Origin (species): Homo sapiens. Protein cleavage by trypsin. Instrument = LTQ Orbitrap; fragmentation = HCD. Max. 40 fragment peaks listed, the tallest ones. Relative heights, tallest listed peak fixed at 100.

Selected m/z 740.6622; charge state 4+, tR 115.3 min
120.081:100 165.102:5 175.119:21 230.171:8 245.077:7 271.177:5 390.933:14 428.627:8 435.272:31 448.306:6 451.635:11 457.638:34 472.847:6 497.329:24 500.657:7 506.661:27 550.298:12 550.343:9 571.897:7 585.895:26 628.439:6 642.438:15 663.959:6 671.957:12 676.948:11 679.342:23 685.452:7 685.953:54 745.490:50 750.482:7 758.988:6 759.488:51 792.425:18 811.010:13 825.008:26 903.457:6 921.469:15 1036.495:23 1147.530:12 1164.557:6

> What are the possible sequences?
1. (+229.16)-K(+229.16)K(+229.16)PEISFMFQDEIEDFLR (0.99)

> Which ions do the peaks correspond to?
y1+ = 175.119; y3+ = 435.272; y4+ = 550.298; y5+ = 679.342; y6+ = 792.425; y7+ = 921.469; y8+ = 1036.495; y9+ = 1164.557; b2++ = 472.847; b4++ = 585.895; b4+++ = 390.933; b5++ = 642.438; b5+++ = 428.627; b6++ = 685.953; b6+++ = 457.638; b7++ = 759.488; b7+++ = 506.661; b8++ = 825.008; b8+++ = 550.343; y2-NH3+ = 271.177; y7-H2O+ = 903.457; y9-NH3+ = 1147.530; b6-H2O++ = 676.948; b7-H2O++ = 750.482; internal DE = 245.077; imm. F = 120.081; whole tag = 230.171